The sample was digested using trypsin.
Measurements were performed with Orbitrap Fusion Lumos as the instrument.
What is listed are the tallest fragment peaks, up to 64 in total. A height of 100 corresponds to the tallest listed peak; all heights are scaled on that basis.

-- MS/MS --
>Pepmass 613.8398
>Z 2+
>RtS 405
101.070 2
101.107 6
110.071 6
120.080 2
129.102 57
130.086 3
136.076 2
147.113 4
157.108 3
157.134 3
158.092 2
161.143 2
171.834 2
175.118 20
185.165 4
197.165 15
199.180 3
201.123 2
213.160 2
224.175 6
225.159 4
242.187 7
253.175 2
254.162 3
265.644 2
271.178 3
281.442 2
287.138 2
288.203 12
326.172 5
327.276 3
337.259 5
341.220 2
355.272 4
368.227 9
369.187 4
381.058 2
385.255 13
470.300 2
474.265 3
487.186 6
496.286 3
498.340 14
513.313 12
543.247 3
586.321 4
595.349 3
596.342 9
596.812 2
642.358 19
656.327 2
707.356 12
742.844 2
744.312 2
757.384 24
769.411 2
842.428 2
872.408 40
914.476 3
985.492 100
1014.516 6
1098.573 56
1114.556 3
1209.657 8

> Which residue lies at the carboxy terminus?
Arginine [R].

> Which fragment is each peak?
175.12 -> y_1, 288.20 -> y_2, 385.26 -> y_3, 513.31 -> y_4, 642.36 -> y_5, 757.38 -> y_6, 872.41 -> y_7, 985.49 -> y_8, 1098.57 -> y_9, 242.19 -> b_2, 355.27 -> b_3, 470.30 -> b_4, 842.43 -> b_7, 157.11 -> y_1-H2O, 158.09 -> y_1-NH3, 271.18 -> y_2-NH3, 368.23 -> y_3-NH3, 496.29 -> y_4-NH3, 224.18 -> b_2-H2O, 225.16 -> b_2-NH3, 337.26 -> b_3-H2O, 101.11 -> a_1, 327.28 -> a_3, 101.07 -> Q immonium

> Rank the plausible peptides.
KLLDDEQPLR - 0.99

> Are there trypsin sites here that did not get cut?
1 skipped, after K1.

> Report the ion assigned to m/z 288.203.
The peak at m/z 288.203 is the ion y_2, which here means the last 2 residues (LR), charge 1+.

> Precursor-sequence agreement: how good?
Calculation gives m/z 613.8406, hence an error of -1.3 ppm.

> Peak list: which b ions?
b2, b3, b4 and b7.